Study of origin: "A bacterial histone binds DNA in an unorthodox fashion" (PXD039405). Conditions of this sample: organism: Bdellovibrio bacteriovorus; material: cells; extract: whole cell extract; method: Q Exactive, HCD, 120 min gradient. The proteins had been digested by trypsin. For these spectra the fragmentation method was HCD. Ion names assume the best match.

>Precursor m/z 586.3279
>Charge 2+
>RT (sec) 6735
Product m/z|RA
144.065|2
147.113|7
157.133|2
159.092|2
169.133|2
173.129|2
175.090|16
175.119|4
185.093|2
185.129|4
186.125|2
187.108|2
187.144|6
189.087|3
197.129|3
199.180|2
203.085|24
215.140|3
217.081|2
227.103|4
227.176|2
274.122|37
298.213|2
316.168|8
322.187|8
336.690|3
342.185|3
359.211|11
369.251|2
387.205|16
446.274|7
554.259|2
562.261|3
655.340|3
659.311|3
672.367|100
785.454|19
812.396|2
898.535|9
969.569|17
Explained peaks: [(157.133, "internal AL-CO"), (175.090, "a2"), (175.119, "y1"), (185.129, "internal AL"), (199.180, "internal LI-CO"), (203.085, "b2"), (227.103, "internal PE"), (227.176, "internal LI"), (274.122, "b3"), (298.213, "internal ALI"), (316.168, "internal MAL"), (336.690, "y6++"), (359.211, "a4"), (387.205, "b4"), (446.274, "y4"), (655.340, "y6-NH3"), (672.367, "y6"), (785.454, "y7"), (898.535, "y8"), (969.569, "y9")]
Match: AMALIPEIGTR
Match probability: 99%
Intensity explained: 82%
Bonds covered: 6 of 10
Species: Bdellovibrio bacteriovorus
Stretches of unproven order: A1-M2, P6-E7, I8-T10